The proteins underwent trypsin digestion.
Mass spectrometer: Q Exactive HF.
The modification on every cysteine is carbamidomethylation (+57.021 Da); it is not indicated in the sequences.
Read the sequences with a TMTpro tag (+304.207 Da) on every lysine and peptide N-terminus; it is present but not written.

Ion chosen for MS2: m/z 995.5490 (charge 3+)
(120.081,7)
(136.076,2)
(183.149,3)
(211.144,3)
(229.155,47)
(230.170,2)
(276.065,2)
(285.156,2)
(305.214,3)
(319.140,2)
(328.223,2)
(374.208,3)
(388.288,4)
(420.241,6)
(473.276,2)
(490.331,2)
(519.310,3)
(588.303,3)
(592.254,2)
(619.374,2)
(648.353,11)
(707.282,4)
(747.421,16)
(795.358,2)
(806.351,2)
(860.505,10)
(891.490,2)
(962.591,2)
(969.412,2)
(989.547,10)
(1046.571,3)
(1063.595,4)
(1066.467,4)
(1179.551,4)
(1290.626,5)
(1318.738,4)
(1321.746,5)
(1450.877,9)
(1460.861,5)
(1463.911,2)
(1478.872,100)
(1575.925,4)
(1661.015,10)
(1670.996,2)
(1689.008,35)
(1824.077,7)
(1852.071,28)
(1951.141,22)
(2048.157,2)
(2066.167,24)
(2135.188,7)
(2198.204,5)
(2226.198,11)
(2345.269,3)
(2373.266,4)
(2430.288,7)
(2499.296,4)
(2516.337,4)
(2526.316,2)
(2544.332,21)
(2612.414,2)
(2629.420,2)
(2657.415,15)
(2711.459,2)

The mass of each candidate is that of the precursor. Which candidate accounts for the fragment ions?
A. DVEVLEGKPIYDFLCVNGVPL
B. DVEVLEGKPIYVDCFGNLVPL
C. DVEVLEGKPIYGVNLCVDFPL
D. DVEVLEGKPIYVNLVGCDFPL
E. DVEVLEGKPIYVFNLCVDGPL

B. The number of matched b and y ions is 14 for A, 20 for B, 12 for C, 13 for D and 13 for E.

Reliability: 99%
Annotated peaks: imm. F (120.081) | imm. Y (136.076) | y2-H2O (211.144) | y2 (229.155) | int. DC (276.065) | int. GNL (285.156) | cleaved tag (305.214) | int. FGN (319.140) | y3 (328.223) | int. PIY (374.208) | b1 (420.241) | int. PIYV (473.276) | int. GK (490.331) | b2 (519.310) | int. PIYVD (588.303) | int. EGK (619.374) | b3 (648.353) | b4 (747.421) | b5 (860.505) | b6 (989.547) | b7 (1046.571) | a8 (1450.877) | b8-H2O (1460.861) | b8 (1478.872) | b9 (1575.925) | a10 (1661.015) | b10-H2O (1670.996) | b10 (1689.008) | a11 (1824.077) | b11 (1852.071) | b12 (1951.141) | b13-H2O (2048.157) | b13 (2066.167) | a14 (2198.204) | b14 (2226.198) | a15 (2345.269) | b15 (2373.266) | b16 (2430.288) | a17 (2516.337) | b17-H2O (2526.316) | b17 (2544.332) | a18 (2629.420) | b18 (2657.415)